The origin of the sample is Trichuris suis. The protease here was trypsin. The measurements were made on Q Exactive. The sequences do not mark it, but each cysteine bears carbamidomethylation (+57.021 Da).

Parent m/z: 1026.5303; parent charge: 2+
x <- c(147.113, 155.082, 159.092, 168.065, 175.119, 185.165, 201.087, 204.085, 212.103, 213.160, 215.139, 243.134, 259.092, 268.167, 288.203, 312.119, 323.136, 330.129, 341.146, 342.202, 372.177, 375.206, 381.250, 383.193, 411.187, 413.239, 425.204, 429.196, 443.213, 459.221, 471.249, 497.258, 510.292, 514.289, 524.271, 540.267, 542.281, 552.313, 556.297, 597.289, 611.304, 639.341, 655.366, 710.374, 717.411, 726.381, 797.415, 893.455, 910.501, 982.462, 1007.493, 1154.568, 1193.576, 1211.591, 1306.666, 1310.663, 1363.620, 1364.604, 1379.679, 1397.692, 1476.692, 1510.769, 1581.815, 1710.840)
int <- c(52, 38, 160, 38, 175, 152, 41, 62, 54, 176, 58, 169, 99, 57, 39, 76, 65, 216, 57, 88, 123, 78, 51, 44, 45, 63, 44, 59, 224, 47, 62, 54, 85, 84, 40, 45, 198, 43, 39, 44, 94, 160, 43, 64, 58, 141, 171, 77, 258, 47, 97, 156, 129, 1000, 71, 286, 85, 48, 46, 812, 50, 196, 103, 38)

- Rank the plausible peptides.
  {"VLEEAISVGEDIASSTYLR": "99%"}

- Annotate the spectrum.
  1211.59 [y11+]; 1397.69 [y13+]; 1310.66 [y12+]; 910.50 [y8+]; 443.21 [int. LEEA]; 330.13 [int. EEA]; 542.28 [b5+]; 1510.77 [y14+]; 213.16 [b2+]; 175.12 [y1+]; 797.42 [y7+]; 243.13 [int. LE]; 639.34 [y5+]; 1154.57 [y10+]; 185.17 [a2+]; 726.38 [y6+]; 1193.58 [y11-H2O+]; 372.18 [int. LEE]; 1581.82 [y15+]; 259.09 [int. EE]; 342.20 [b3+]; 514.29 [a5+]; 312.12 [int. EEA-H2O]; 471.25 [b4+]; 429.20 [int. EDIA]; 215.14 [int. LE-CO]; 1379.68 [y13-H2O+]; 597.29 [y11-H2O++]; 552.31 [y4+]; 655.37 [b6+]; 201.09 [int. EA]; 524.27 [b5-H2O+]; 288.20 [y2+]; 1710.84 [y16+]

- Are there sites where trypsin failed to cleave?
  No missed sites.